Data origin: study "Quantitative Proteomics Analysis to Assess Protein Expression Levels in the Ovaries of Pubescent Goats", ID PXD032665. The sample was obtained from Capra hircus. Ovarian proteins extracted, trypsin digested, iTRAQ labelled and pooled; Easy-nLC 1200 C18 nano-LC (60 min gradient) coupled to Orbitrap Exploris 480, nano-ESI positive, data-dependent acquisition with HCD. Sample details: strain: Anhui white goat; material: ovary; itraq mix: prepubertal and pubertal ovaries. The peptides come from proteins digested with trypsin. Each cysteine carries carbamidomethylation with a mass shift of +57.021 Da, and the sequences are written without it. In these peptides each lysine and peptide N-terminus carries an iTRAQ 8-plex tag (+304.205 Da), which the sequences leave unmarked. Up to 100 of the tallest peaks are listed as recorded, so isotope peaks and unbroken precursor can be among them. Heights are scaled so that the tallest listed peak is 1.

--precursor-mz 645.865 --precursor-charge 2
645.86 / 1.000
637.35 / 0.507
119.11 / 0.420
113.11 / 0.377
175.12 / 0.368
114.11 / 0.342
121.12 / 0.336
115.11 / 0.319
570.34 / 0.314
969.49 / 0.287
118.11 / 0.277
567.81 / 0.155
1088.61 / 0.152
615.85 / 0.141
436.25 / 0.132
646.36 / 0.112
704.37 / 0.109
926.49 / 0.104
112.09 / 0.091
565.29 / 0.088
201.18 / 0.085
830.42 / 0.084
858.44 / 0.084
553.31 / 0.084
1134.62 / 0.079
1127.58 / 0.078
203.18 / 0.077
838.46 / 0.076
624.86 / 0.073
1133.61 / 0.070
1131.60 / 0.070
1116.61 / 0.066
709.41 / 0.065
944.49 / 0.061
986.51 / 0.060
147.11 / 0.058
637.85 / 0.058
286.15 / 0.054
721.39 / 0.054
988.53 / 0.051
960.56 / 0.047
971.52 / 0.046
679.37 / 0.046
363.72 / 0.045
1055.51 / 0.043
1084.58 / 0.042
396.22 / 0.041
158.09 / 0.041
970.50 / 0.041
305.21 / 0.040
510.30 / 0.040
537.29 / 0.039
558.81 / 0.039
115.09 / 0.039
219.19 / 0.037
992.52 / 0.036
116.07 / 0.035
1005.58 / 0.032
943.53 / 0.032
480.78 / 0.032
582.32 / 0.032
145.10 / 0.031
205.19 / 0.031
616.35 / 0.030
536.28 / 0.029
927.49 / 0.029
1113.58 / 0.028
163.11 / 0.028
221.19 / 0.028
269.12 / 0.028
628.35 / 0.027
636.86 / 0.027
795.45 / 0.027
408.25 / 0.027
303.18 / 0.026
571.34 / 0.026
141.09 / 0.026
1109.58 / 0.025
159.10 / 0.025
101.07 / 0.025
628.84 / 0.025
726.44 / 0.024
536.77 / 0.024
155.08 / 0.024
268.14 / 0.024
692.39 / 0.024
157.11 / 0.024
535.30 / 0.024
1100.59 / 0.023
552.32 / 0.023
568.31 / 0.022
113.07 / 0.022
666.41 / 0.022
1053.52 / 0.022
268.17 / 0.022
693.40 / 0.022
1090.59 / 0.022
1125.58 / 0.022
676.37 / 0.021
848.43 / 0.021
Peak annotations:
101.07 Q immonium
112.09 R-NH3 immonium
113.11 tag reporter
114.11 tag reporter
115.11 tag reporter
118.11 tag reporter
119.11 tag reporter
121.12 tag reporter
155.08 internal PG
157.11 y1-H2O+
158.09 y1-NH3+
175.12 y1+
268.17 internal PGL
286.15 y2-NH3+
303.18 y2+
363.72 y6++
396.22 internal PGLQ
436.25 b1+
553.31 y5-NH3+
558.81 b7++
565.29 b2+
570.34 y5+
571.34 y5+ iso1
636.86 precursor-H2O++
637.35 precursor-NH3++
637.85 precursor-NH3++ iso1
645.86 precursor++
646.36 precursor++ iso1
693.40 a3+
704.37 b3-NH3+
709.41 y6-NH3+
721.39 b3+
726.44 y6+
838.46 y7-NH3+
858.44 b5-NH3+
971.52 b6-NH3+
1116.61 b7+
Peptide call: MERPGLQR (98%)
Molecular formula: C47[13C]7H95N18[15N]O15S
Theoretical neutral mass: 1289.7181 Da
Matched intensity: 65%
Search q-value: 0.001
Order not fixed by the main ion series: P4-L6